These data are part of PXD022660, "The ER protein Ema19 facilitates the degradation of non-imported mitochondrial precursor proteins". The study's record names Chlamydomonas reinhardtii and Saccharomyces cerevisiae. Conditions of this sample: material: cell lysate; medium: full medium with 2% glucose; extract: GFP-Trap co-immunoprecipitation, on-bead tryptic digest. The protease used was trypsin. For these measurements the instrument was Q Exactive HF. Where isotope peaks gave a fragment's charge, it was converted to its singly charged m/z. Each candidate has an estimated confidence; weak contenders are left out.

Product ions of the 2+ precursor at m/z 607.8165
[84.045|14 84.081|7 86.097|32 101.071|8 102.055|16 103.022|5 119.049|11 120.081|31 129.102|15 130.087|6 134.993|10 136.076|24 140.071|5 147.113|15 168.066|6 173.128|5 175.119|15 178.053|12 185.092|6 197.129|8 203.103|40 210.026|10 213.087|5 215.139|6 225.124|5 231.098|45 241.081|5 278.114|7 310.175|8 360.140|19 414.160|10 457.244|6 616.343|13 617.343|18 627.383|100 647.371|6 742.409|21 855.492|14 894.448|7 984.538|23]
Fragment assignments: y1 175.12, y5 627.38, y6 742.41, y7 855.49, y8 984.54, b2 231.10, b3 360.14, b2-H2O 213.09, a2 203.10, immonium E-H2O 84.05, immonium L/I 86.10, immonium E 102.06
Peptide: TEEIDPELLR 99%
Elemental formula: C52H87N13O20
Error: -0.5 ppm
Share of listed intensity explained: 56%
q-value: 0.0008
From protein: Large ribosomal subunit protein uL18 (RPL5, P26321)
Precursor neutral mass: 1213.618 Da
Peptide ends: one end was not made by the enzyme